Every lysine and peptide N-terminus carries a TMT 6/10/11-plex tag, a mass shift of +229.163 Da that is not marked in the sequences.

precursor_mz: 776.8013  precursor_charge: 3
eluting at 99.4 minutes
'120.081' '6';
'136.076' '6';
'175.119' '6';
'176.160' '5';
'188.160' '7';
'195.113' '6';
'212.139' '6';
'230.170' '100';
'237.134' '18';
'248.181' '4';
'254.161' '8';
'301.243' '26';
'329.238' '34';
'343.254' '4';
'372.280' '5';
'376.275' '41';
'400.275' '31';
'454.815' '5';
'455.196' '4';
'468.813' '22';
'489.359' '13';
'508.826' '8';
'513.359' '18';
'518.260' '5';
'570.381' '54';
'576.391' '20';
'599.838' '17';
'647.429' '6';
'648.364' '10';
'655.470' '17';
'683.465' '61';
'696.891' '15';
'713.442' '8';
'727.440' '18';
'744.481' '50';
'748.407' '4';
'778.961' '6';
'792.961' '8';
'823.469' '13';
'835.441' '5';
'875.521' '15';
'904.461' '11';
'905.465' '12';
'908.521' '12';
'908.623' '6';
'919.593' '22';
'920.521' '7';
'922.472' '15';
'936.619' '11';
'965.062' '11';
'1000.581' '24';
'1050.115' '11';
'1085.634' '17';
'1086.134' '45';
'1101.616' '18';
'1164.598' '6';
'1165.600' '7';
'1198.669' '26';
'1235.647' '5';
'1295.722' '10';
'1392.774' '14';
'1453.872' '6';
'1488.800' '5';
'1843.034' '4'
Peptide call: VALGIPRPPPPEMPASLK
Match confidence: very high, 99%
Modified residues: only the fixed ones
Elemental formula: C102[13C]8H184N24[15N]2O26S
Precursor mass error: +0.7 ppm
Protein's organism: Drosophila melanogaster
Neutral mass: 2327.382 Da
Annotation: int. PP 195.113 | whole tag 230.170 | int. PR 254.161 | a1 301.243 | b1 329.238 | a2 372.280 | y1 376.275 | b2 400.275 | int. PPEM 455.196 | b7 2+ 468.813 | y2 489.359 | b8-NH3 2+ 508.826 | b3 513.359 | int. PPPPE 518.260 | b4 570.381 | y3 576.391 | y9 2+ 599.838 | y4 647.429 | y10 2+ 648.364 | a5 655.470 | b5 683.465 | y11 2+ 696.891 | b12 2+ 727.440 | y5 744.481 | b13 2+ 792.961 | y13 2+ 823.469 | y6 875.521 | y15 2+ 908.521 | a7 908.623 | b7-NH3 919.593 | b16 2+ 920.521 | b7 936.619 | y16 2+ 965.062 | y17 2+ 1000.581 | y8 1101.616 | y9 1198.669 | y10 1295.722 | y11 1392.774 | b12 1453.872

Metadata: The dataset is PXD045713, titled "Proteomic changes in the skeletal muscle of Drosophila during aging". The analysed material came from Drosophila melanogaster. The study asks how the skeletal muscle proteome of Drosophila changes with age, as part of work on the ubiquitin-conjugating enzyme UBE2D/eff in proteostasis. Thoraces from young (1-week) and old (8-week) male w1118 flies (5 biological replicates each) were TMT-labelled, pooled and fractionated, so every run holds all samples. Experimental condition: run type: fraction series; strain: w1118; material: thorax (skeletal muscle), male; mixed conditions: age 1 week and 8 weeks; fraction: 9. Enzymatic digestion was performed using trypsin. Instrument: Orbitrap Fusion (fragmentation by HCD).